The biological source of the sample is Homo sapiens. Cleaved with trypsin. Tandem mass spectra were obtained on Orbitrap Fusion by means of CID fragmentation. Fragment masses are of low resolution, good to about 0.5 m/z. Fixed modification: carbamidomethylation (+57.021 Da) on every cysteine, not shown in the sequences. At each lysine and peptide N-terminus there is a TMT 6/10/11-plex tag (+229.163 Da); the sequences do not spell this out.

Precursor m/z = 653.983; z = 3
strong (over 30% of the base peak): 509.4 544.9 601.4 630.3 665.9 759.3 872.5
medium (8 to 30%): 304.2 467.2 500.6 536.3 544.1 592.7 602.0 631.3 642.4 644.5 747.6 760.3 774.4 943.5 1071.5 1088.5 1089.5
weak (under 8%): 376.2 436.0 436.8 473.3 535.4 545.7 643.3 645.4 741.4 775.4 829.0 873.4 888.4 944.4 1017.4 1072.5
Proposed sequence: LEGNMNEALEYYER
Posterior probability: 0.99
Formula: C82[13C]4H131N20[15N]O29S | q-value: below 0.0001 | Protein: Antiviral innate immune response effector IFIT1 (IFIT1, P09914) | Position in protein: 449-462 | Observed mass: 1958.927 Da
Peaks accounted for: y2 +ER at 304.2 | y3 +Y at 467.2 | y4 +Y at 630.3 | y5 +E at 759.3 | y6 +L at 872.5 | y7 +A at 943.5 | b5 at 774.4 | b6 +N at 888.4 | b7 +E at 1017.4 | b7++ at 509.4 | b8 +A at 1088.5 | b8++ at 544.9 | b9++ +L at 601.4 | b10++ +E at 665.9 | b11++ +Y at 747.6 | b12++ +Y at 829.0 | y5-H2O at 741.4 | b8-NH3 at 1071.5 | y4 isotope at 631.3 | y5 isotope at 760.3 | b5 isotope at 775.4 | y6 isotope at 873.4 | y7 isotope at 944.4 | b8 isotope at 1089.5